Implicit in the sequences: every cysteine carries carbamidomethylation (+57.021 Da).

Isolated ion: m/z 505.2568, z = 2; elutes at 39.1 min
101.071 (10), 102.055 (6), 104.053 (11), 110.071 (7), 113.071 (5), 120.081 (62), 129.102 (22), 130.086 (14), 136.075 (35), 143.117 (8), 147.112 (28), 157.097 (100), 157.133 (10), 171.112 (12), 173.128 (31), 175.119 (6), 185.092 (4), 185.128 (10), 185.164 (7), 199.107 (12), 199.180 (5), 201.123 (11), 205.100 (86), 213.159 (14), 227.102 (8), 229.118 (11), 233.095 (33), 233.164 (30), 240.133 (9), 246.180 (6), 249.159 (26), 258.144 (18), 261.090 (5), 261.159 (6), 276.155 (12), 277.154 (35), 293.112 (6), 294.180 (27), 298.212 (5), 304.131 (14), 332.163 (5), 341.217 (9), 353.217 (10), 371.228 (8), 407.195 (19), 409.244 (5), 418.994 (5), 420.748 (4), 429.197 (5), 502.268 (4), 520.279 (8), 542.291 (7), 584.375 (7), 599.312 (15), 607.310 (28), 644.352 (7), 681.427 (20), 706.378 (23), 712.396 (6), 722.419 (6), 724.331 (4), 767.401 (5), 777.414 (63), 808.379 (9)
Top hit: TMAVSLMEK (confidence 99%)
Mass error: +0.7 ppm | Precursor neutral mass: 1008.499 Da | Residues the ladder does not order: T1-M2
Fragment annotation: a2+ (205.100); y7+ (777.414); b2+ (233.095); y1+ (147.112); y5+ (607.310); y6+ (706.378); y1-H2O+ (129.102); y3+ (407.195); y2-H2O+ (258.144); b3+ (304.131); y1-NH3+ (130.086); y2+ (276.155); imm M (104.053); internal AVSL (371.228); y4+ (520.279); imm E (102.055); internal SLM (332.163); y4-H2O+ (502.268)

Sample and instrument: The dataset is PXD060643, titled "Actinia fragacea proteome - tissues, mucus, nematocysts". Taxonomy: Actinia fragacea. Recorded for this sample: material: nematocysts; extract: SDT buffer protein extract, trypsin digest. Digestion: trypsin. Mass spectrometer used: Q Exactive HF.